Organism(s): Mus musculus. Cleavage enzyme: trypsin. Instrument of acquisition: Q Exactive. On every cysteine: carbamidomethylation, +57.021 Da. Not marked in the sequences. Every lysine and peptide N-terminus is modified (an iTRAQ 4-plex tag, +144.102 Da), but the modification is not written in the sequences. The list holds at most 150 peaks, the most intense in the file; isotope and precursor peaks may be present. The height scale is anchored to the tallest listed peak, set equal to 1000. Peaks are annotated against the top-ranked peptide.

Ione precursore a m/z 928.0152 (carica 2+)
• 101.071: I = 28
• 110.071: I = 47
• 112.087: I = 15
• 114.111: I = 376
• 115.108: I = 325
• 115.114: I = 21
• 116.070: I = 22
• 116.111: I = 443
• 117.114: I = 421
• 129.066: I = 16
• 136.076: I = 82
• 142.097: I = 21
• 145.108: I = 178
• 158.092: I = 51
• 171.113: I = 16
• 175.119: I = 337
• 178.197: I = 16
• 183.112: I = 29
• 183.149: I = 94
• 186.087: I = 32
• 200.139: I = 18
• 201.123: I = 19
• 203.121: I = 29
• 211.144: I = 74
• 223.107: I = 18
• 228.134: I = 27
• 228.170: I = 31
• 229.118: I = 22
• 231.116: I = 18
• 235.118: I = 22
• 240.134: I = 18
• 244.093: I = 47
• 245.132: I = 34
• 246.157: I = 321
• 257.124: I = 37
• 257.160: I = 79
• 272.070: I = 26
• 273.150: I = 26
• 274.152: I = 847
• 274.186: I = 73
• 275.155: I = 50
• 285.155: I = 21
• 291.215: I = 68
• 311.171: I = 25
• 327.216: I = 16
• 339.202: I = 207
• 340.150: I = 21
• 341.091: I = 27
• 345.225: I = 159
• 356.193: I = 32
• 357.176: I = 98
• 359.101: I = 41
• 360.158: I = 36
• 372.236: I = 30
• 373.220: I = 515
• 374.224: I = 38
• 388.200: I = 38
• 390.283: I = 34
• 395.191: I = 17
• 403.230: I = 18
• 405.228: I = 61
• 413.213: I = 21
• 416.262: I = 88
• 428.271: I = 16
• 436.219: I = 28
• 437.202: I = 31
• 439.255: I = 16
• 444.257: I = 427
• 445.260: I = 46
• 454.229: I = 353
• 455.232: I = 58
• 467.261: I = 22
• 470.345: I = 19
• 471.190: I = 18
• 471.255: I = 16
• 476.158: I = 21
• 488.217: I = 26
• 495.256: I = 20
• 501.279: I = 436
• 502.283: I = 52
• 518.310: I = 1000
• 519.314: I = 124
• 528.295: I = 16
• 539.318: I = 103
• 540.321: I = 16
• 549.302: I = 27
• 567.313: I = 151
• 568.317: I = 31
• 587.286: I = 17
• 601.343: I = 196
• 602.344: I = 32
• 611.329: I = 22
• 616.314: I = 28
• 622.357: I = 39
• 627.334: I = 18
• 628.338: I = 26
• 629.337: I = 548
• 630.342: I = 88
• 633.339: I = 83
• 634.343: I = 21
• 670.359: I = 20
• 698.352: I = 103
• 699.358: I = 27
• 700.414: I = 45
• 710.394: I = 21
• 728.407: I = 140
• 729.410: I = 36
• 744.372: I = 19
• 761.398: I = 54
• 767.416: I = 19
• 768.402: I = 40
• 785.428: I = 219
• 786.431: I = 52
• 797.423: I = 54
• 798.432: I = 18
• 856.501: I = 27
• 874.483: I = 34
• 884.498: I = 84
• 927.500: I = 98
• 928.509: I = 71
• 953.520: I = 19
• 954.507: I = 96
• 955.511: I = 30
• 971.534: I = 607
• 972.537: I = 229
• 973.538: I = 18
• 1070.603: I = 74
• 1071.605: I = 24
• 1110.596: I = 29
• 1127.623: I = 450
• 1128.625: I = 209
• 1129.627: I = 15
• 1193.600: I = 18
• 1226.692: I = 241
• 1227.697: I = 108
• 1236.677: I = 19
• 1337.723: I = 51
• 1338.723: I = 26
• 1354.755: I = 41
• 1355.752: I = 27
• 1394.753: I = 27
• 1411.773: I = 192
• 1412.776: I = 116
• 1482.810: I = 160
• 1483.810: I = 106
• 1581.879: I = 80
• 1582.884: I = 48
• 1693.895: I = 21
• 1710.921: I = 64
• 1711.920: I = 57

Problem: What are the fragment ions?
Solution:
y1 175.119
y2 274.186
y3 405.228
y4 518.310
y5 633.339
y6 761.398
y7 874.483
y8 971.534
y9 1070.603
y10 1127.623
y11 1226.692
y12 1354.755
y13 1411.773
y14 1482.810
y15 1581.879
b1 274.152
b2 373.220
b3 444.257
b4 501.279
b5 629.337
b6 728.407
b7 785.428
b8 884.498
b12 1337.723
y1-NH3 158.092
y2-NH3 257.160
y3-NH3 388.200
y5-NH3 616.314
y6-NH3 744.372
y8-H2O 953.520
y8-NH3 954.507
y10-NH3 1110.596
y13-NH3 1394.753
b5-H2O 611.329
b6-H2O 710.394
b7-H2O 767.416
b7-NH3 768.402
a1 246.157
a2 345.225
a3 416.262
a5 601.343
a6 700.414
a8 856.501
int(AG) 129.066
int(VA) 171.113
int(PL-CO) 183.149
int(GQ) 186.087
int(QV-CO) 200.139
int(DL-CO) 201.123
int(MV-CO) 203.121
int(PL) 211.144
int(QV) 228.134
int(DL) 229.118
int(MV) 231.116
int(QD) 244.093
int(LM) 245.132
int(AGQ) 257.124
int(GQV) 285.155
int(PLQ) 339.202
int(VAGQ) 356.193
int(LQD) 357.176
int(DLM) 360.158
int(PLQD) 454.229
int(QDLM) 488.217
int(PLQDL) 567.313
int(PLQDLM) 698.352
Q immonium 101.071
R-NH3 immonium 112.087
intact tag 145.108
reporter 114.111
reporter 115.108
reporter 115.114
reporter 116.111
reporter 117.114
b1 isotope 275.155
b2 isotope 374.224
b3 isotope 445.260
int(PLQD) isotope 455.232
b4 isotope 502.283
y4 isotope 519.314
int(PLQDL) isotope 568.317
a5 isotope 602.344
b5 isotope 630.342
y5 isotope 634.343
int(PLQDLM) isotope 699.358
b6 isotope 729.410
b7 isotope 786.431
y8-NH3 isotope 955.511
y8 isotope 972.537
y8 2nd isotope 973.538
y9 isotope 1071.605
y10 isotope 1128.625
y10 2nd isotope 1129.627
y11 isotope 1227.697
b12 isotope 1338.723
y12 isotope 1355.752
y13 isotope 1412.776
y14 isotope 1483.810
y15 isotope 1582.884

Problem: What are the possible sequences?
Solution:
#1 EVAGQVGVPLQDLMVR	almost certain

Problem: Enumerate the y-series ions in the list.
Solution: y1, y2, y3, y4, y5, y6, y7, y8, y9, y10, y11, y12, y13, y14 and y15.